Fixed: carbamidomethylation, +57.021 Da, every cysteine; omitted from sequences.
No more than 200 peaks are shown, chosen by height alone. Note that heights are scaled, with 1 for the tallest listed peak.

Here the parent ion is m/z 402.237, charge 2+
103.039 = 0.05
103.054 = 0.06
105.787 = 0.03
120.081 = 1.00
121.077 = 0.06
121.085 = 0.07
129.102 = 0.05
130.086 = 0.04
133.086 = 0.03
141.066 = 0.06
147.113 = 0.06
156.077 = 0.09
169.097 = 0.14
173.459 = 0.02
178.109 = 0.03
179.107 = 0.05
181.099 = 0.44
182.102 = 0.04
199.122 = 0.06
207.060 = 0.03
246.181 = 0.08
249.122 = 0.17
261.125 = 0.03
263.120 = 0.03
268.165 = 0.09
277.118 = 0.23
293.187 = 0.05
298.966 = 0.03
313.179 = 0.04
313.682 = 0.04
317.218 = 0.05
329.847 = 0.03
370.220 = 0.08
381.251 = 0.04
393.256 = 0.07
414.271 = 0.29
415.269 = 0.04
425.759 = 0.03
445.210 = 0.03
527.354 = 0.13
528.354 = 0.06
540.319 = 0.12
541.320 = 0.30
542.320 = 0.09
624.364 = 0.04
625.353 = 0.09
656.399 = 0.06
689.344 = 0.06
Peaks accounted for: 147.113: y1; 246.181: y2; 317.218: y3; 414.271: y4; 527.354: y5; 656.399: y6; 277.118: b2; 129.102: y1-H2O; 130.086: y1-NH3; 199.122: y4-NH3^2+; 249.122: a2; 169.097: int PA; 268.165: int PAV; 381.251: int IPAV; 120.081: immonium F; 121.085: immonium F 13C; 528.354: y5 13C
Candidate sequences:
* FEIPAVK	0.99
Mods: none | Protein: Large ribosomal subunit protein uL5c (LOC112284592, A0A2K1L9S1) | Organism: Physcomitrium patens

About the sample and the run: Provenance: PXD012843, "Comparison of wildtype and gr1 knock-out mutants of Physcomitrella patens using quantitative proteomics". The sample comes from Physcomitrium patens. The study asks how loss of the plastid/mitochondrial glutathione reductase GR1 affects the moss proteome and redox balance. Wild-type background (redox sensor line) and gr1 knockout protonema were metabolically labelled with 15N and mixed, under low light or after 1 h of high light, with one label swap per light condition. Sample conditions: material: protonema; treatment: high light; time: 1 h; mixed genotypes: wild type background (plastid roGFP2 sensor line) and gr1 knockout. The peptides result from digestion with trypsin. These are HCD spectra acquired on Q Exactive.